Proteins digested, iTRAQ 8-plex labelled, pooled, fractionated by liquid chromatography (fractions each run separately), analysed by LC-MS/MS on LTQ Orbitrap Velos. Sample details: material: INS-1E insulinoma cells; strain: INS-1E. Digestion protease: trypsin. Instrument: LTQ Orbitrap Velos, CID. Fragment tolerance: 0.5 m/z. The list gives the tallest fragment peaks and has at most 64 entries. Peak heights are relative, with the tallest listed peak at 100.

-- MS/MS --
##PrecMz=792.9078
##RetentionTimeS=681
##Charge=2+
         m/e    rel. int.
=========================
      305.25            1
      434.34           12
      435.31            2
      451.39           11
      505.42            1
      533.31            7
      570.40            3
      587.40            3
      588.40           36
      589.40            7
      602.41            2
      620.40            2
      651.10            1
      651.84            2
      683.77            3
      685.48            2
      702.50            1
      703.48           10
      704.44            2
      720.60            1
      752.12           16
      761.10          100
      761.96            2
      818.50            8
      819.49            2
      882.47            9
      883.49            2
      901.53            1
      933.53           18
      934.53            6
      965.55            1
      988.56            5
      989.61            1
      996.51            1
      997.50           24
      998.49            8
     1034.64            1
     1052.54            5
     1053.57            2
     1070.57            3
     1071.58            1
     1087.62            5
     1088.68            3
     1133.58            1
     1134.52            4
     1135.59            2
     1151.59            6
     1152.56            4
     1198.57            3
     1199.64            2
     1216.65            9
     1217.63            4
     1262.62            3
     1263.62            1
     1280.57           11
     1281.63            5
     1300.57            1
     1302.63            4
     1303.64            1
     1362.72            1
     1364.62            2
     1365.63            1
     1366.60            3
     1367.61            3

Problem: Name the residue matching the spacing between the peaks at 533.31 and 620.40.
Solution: The gap is 87.09, which matches serine (S), residue mass 87.03.

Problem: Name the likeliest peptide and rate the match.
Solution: (+304.21)-EVSM(+15.99)DDHK(+304.21) (0.99)

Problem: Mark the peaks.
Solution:
y_1 +K(+304.21): 451.39
y_2 +H: 588.40
y_3 +D: 703.48
y_4 +D: 818.50
y_6 +SM(+15.99): 1052.54
y_7 +V: 1151.59
b_1 +(+304.21)-E: 434.34
b_2 +V: 533.31
b_3 +S: 620.40
b_5 +M(+15.99)D: 882.47
b_6 +D: 997.50
b_7 +H: 1134.52
y_2-H2O: 570.40
b_3-H2O: 602.41
a_2: 505.42
b_1 M+1: 435.31
y_2 M+1: 589.40
y_3 M+1: 704.44
y_4 M+1: 819.49
b_5 M+1: 883.49
b_6 M+1: 998.49
y_6 M+1: 1053.57
b_7 M+1: 1135.59
y_7 M+1: 1152.56